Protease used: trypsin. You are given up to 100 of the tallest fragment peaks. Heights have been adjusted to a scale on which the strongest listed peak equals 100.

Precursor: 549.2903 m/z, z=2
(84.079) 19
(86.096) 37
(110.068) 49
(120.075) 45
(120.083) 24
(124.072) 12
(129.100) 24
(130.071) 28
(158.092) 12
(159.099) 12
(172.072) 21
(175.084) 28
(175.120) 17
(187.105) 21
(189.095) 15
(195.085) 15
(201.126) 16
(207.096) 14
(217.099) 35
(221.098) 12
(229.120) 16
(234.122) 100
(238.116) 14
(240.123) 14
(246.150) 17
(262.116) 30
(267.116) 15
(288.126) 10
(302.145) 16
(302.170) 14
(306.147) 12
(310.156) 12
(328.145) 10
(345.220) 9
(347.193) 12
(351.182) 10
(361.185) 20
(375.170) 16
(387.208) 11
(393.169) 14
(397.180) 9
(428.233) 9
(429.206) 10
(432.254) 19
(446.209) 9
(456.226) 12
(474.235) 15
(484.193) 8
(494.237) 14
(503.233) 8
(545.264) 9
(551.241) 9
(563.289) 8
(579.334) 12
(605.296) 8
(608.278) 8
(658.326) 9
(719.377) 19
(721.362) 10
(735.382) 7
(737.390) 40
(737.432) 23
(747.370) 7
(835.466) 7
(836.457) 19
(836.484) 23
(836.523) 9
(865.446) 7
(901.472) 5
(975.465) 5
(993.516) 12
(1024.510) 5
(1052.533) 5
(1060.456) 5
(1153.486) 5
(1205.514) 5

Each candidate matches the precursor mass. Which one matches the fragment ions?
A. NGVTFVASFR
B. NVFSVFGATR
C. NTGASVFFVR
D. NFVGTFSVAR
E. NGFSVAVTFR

(D)
Matched fragment ions of the b and y series: 3 for A, 4 for B, 1 for C, 9 for D and 2 for E.

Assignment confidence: almost certain, 99%
Assignments: 234.12 a2, 737.39 y7, 262.12 b2, 120.08 imm F, 361.19 b3, 719.38 y7-H2O, 836.46 y8, 432.25 y4, 175.12 y1, 246.15 y2, 393.17 GTFS internal, 306.15 GTF internal, 158.09 y1-NH3, 579.33 y5, 345.22 y3